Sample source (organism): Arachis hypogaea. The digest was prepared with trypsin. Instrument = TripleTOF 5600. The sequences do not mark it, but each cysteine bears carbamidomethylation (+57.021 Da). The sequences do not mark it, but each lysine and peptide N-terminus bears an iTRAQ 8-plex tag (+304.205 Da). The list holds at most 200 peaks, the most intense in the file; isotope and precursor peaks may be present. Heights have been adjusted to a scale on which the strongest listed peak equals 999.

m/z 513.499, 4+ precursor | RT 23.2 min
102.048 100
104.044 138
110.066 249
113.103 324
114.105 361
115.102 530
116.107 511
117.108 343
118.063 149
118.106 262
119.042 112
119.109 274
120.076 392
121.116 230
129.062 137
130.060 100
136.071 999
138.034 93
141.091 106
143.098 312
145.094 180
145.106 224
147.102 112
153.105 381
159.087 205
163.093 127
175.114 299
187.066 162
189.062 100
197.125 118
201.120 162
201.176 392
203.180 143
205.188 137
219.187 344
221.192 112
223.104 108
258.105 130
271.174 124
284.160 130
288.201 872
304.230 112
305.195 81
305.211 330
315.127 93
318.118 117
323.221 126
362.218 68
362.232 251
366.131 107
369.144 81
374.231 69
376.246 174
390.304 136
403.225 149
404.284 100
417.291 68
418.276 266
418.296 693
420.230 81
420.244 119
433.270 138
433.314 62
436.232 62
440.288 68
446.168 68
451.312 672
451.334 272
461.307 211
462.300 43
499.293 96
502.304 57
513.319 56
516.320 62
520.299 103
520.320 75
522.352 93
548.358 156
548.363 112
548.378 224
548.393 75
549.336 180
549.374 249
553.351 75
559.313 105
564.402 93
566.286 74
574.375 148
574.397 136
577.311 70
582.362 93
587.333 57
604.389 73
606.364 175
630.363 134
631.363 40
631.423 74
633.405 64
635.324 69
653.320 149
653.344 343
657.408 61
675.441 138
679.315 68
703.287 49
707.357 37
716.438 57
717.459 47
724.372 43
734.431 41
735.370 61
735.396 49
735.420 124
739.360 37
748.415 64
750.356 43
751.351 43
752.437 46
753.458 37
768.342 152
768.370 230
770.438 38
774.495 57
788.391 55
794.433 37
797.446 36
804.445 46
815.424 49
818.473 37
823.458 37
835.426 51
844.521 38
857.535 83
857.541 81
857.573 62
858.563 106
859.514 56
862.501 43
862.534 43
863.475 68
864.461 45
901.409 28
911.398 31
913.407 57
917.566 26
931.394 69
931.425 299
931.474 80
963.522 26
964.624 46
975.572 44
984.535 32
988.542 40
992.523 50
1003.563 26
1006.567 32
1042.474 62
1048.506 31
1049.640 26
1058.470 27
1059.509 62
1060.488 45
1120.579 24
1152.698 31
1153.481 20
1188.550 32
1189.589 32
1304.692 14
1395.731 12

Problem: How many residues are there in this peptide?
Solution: It has 14 residues.

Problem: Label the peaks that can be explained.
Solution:
113.10 → reporter
114.11 → reporter
115.10 → reporter
116.11 → reporter
117.11 → reporter
118.11 → reporter
119.11 → reporter
121.12 → reporter
271.17 → y2-NH3
288.20 → y2
305.21 → intact tag
390.30 → a1
403.23 → y3
418.30 → b1
549.34 → b2
566.29 → y4
606.36 → b3
635.32 → y5-H2O
653.32 → y5
735.40 → b4
768.34 → y6
863.48 → b5
913.41 → y7-H2O
931.43 → y7

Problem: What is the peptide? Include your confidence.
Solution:
1. IMGEQEQYDSYDIR (confident, 99%)

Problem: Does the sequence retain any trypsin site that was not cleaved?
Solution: Zero.

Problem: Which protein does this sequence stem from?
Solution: Conglutin (Q647G9), residues 55 to 68 (shared; other genes: 2).